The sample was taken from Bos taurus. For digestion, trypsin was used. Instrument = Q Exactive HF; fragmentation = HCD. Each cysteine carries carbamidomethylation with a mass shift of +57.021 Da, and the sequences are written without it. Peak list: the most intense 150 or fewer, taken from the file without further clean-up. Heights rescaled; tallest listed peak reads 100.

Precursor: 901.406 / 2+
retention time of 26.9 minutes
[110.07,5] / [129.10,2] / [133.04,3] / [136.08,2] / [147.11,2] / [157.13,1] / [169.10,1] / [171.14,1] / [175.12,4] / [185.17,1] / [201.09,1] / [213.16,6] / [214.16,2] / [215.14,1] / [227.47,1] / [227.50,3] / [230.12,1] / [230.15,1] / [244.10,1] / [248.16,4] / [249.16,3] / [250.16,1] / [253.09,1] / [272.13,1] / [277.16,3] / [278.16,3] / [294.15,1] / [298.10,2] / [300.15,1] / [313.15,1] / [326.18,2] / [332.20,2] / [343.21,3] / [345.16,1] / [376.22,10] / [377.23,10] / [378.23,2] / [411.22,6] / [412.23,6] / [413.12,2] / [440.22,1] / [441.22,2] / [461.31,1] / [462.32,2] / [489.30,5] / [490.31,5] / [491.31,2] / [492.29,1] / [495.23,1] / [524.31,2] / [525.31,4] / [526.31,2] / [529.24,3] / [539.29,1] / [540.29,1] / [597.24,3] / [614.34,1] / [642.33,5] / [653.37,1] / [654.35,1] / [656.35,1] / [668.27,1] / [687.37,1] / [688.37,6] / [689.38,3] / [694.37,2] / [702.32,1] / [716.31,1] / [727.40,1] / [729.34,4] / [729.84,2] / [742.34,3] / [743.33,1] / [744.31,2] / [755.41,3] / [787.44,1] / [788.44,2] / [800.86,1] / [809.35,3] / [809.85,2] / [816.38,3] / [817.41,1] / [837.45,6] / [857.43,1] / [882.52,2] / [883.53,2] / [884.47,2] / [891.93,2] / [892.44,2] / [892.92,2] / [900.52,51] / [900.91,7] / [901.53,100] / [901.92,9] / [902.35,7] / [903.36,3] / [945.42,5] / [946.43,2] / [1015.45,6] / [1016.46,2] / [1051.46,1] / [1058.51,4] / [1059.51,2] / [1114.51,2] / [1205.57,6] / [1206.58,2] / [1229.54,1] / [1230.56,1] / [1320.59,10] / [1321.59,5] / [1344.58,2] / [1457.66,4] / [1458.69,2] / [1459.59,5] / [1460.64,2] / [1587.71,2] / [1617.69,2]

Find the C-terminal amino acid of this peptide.
Arginine (R).

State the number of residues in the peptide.
Residues: 15.

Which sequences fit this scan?
ALCHDFLECQNAPAR (99%)

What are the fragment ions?
1320.59	y11
1205.57	y10
945.42	y8
110.07	immonium H
1321.59	y11 13C
1459.59	b12
175.12	y1
1058.51	y9
1457.66	y12
729.34	y12^2+
816.38	y7
343.21	y3
809.35	y13^2+
133.04	immonium C(cam)
597.24	b5
1206.58	y10 13C
729.84	y12^2+ 13C
809.85	y13^2+ 13C
1059.51	y9 13C
326.18	y3-NH3
413.12	internal CHD
744.31	b6
1617.69	y13
656.35	y6
157.13	a2
345.16	b3
716.31	a6

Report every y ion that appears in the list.
y1, y3, y6, y7, y8, y9, y10, y11, y12 and y13.

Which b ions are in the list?
b3, b5, b6 and b12.

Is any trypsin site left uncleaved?
The peptide contains none.

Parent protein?
Fibulin-2 (FBLN2, E1BEB4), residues 1094 to 1108.